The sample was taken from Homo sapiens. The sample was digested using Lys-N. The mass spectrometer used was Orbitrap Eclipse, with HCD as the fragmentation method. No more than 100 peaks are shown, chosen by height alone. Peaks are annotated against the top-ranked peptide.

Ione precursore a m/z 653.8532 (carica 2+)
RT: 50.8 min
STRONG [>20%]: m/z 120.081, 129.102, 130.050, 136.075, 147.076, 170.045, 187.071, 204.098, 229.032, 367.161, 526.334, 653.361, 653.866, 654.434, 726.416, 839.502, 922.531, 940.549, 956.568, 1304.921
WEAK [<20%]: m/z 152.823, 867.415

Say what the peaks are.
147.076 is y1, 204.098 is y2, 367.161 is y3, 526.334 is b5, 726.416 is b7, 839.502 is b8, 940.549 is b9, 130.050 is y1-NH3, 187.071 is y2-NH3, 922.531 is b9-H2O, 136.075 is immonium Y

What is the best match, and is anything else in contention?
{"KVAQVAEITYGQ": "confident, 99%"}